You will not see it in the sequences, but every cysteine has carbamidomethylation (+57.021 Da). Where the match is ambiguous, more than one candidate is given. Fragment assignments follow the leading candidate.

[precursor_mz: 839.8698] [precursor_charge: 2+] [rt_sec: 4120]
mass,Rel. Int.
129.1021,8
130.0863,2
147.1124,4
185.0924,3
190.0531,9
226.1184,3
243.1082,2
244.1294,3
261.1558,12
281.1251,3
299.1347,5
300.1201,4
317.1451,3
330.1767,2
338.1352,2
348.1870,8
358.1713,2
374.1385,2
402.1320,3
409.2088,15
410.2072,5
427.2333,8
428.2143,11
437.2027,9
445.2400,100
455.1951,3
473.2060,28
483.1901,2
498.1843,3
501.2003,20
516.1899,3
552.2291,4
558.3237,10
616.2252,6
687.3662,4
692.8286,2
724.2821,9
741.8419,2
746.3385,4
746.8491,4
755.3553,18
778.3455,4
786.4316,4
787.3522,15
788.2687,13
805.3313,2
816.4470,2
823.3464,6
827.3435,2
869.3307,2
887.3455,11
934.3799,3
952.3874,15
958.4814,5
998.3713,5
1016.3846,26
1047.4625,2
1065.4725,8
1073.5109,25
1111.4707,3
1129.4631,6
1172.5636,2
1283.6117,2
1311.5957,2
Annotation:
- y1, 147.1124
- y2, 261.1558
- y3, 348.1870
- y4, 445.2400
- y5, 558.3237
- y6, 687.3662
- y7, 786.4316
- y9, 958.4814
- y10, 1073.5109
- y1-H2O, 129.1021
- y1-NH3, 130.0863
- y2-NH3, 244.1294
- y3-H2O, 330.1767
- y4-H2O, 427.2333
- y4-NH3, 428.2143
- y12-H2O, 1283.6117
- int PSN-H2O, 281.1251
- int PSN, 299.1347
Top hit: DMMEVDGDVEIPSNK
Certainty: confident
Calculated mass: 1677.7226 Da
Error: +1.5 ppm
Share of listed intensity explained: 42%
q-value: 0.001
Protein: F-box-like/WD repeat-containing protein TBL1XR1 (Tbl1xr1, Q8BHJ5)
Protein's organism: Mus musculus
Neutral mass: 1677.725 Da

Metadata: The sample was prepared from Mus musculus. The sample: strain: Flp-In T-REx 293; material: cells; genotype: TBLR1 knockout; treatment: bait: wild-type TBLR1-mCherry. Proteolytic enzyme: trypsin. Peptides were fragmented with HCD.